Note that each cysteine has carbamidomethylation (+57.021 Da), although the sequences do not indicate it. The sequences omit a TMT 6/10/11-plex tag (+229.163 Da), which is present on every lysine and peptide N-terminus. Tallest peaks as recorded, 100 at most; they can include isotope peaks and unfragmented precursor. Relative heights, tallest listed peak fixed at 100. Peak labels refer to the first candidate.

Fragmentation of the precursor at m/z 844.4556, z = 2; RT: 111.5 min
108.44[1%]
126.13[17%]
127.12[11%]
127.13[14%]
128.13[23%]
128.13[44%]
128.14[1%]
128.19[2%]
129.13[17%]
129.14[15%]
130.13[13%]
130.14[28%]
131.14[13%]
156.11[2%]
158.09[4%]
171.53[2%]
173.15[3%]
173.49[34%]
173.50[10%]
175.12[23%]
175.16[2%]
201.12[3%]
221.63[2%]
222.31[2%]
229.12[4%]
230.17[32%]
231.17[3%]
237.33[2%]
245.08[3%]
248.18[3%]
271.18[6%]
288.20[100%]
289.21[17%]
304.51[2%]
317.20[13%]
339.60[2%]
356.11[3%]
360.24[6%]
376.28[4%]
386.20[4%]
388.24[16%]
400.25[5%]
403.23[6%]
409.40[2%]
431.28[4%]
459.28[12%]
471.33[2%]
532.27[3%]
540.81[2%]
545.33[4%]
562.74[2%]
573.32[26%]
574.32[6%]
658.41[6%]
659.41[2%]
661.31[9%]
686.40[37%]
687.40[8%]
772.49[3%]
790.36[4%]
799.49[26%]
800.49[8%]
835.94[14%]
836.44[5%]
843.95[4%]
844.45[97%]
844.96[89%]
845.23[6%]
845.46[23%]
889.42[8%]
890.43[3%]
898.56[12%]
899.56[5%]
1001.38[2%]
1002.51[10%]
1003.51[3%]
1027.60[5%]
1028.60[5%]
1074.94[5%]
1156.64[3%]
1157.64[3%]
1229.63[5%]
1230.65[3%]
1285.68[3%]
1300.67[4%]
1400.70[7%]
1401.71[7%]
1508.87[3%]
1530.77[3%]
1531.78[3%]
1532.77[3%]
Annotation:
175.12 y1
288.20 y2
403.23 y3
532.27 y4
661.31 y5
790.36 y6
889.42 y7
1002.51 y8
1229.63 y10
1300.67 y11
317.20 b1
388.24 b2
459.28 b3
573.32 b4
686.40 b5
799.49 b6
898.56 b7
1027.60 b8
1156.64 b9
1285.68 b10
1400.70 b11
158.09 y1-NH3
271.18 y2-NH3
386.20 y3-NH3
360.24 a2
431.28 a3
545.33 a4
658.41 a5
835.94 p-NH3²⁺
844.45 p²⁺
201.12 internal-VE-CO
229.12 internal-VE
245.08 internal-ED
230.17 intact tag
126.13 reporter ion
127.12 reporter ion
127.13 reporter ion
128.13 reporter ion
128.13 reporter ion
128.14 reporter ion
129.13 reporter ion
129.14 reporter ion
130.13 reporter ion
130.14 reporter ion
131.14 reporter ion
231.17 intact tag iso1
289.21 y2 iso1
574.32 b4 iso1
659.41 a5 iso1
687.40 b5 iso1
800.49 b6 iso1
836.44 p-NH3²⁺ iso1
844.96 p²⁺ iso1
845.46 p²⁺ iso2
890.43 y7 iso1
899.56 b7 iso1
1003.51 y8 iso1
1028.60 b8 iso1
1157.64 b9 iso1
1401.71 b11 iso1
Top hit: SAANLIVEEEDLR - secure
Chemical formula: C69[13C]4H123N18[15N]O26; Mass error: -1.5 ppm; Share of listed intensity explained: 88%; Bond coverage: 12 of 12; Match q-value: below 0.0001; Order not shown by the fragments: none

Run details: Sample origin: Sus scrofa domesticus. The sample: strain: Large White; material: myocardial tissue. Peptides were produced with trypsin as the protease. Fragmentation by HCD; spectra measured on Orbitrap Fusion.